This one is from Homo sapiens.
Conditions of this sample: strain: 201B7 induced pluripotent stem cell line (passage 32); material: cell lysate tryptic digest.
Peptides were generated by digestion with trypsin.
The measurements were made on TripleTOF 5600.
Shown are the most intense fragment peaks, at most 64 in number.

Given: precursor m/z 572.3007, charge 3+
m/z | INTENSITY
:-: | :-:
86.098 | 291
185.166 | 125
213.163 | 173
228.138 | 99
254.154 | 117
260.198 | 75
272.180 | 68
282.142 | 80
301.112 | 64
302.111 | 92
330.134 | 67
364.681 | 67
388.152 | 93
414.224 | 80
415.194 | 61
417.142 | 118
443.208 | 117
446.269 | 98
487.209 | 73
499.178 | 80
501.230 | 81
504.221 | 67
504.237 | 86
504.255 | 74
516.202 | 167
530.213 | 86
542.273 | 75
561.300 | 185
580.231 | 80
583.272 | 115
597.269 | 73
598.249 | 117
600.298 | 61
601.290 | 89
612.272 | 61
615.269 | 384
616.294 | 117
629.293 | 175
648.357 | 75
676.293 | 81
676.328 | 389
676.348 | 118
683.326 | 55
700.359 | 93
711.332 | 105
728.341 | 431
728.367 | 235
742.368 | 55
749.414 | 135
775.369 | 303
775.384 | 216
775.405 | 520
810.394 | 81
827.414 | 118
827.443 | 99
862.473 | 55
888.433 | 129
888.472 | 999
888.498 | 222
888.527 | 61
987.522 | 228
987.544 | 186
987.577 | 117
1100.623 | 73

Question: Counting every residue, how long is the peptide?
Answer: Residues: 15.

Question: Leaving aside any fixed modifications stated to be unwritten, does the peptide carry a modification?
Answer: None.

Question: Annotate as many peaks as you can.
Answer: 260.198 [y2]; 446.269 [y3]; 561.300 [y4]; 676.328 [y5]; 775.405 [y6]; 888.472 [y7]; 987.544 [y8]; 1100.623 [y9]; 228.138 [b2]; 487.209 [b5]; 615.269 [b6]; 728.367 [b7]; 827.414 [b8]; 597.269 [b6-H2O]; 598.249 [b6-NH3]; 711.332 [b7-NH3]; 810.394 [b8-NH3]; 700.359 [a7]; 301.112 [internal DGQ]; 302.111 [internal DW]; 415.194 [internal DWI]; 443.208 [internal LVDD]; 516.202 [internal VDDW]; 86.098 [imm. L/I]

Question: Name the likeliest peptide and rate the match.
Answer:
- VQSDGQIVLVDDWIK 99%

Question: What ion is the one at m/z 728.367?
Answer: Identity of m/z 728.367: b7 - the first 7 residues (VQSDGQI), charge 1+.

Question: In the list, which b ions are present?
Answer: b2, b5, b6, b7 and b8.

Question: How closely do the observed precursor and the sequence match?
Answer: Expected m/z 572.3052; deviation -7.9 ppm.